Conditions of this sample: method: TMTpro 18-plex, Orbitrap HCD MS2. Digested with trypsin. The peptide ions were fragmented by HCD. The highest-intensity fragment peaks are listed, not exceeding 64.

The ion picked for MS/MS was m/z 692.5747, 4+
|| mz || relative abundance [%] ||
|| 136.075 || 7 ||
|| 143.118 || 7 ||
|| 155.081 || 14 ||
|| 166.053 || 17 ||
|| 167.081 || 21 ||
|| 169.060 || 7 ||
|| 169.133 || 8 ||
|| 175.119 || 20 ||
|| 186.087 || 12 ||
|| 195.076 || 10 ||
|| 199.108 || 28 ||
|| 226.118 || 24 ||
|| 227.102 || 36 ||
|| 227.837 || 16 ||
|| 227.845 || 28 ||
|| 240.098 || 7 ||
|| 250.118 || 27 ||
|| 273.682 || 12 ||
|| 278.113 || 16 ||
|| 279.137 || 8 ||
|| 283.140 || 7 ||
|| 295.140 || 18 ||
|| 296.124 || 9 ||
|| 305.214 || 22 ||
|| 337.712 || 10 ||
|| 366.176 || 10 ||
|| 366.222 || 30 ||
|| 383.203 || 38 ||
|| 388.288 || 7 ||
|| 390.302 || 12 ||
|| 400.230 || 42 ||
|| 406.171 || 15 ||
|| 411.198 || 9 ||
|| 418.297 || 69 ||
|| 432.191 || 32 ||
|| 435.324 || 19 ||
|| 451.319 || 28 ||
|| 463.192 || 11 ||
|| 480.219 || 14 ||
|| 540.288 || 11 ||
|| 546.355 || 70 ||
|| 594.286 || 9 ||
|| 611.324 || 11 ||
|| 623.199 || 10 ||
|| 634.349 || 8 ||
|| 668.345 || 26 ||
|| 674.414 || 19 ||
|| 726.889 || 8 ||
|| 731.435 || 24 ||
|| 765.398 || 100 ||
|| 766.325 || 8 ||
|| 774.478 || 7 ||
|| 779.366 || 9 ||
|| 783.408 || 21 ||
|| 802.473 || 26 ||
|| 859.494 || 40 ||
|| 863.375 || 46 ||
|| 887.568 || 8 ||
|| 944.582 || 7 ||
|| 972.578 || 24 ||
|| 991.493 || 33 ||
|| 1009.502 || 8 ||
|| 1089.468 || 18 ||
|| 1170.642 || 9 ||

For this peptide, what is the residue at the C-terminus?
The residue is arginine (R).

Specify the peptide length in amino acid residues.
Peptide length = 23 residues.

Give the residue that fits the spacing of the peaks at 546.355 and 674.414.
It works out to 128.059, which fits glutamine (Q) (residue mass 128.059).

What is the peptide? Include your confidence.
[TMTpro]-LQQGAGLES[Phospho]PQGQPEPGAAS[Phospho]PQR
How sure: firm

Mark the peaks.
175.119: y(1), 400.230: y(3), 766.325: y(7), 863.375: y(8), 432.191: y(8)(2+), 1089.468: y(10), 418.297: b(1), 546.355: b(2), 674.414: b(3), 731.435: b(4), 802.473: b(5), 859.494: b(6), 972.578: b(7), 383.203: y(3)-NH3, 540.288: y(5)-H3PO4, 611.324: y(6)-H3PO4, 668.345: y(7)-H3PO4, 765.398: y(8)-H3PO4, 991.493: y(10)-H3PO4, 1170.642: b(9)-H3PO4, 390.302: a(1), 774.478: a(5), 944.582: a(7), 155.081: int(PG), 186.087: int(QG), 199.108: int(PE-CO), 226.118: int(PQ), 227.102: int(PE), 283.140: int(PQG), 411.198: int(PQGQ), 305.214: tag ion

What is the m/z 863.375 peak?
Peak at m/z 863.375, assigned y(8): the last 8 residues (PGAASPQR), charge 1+.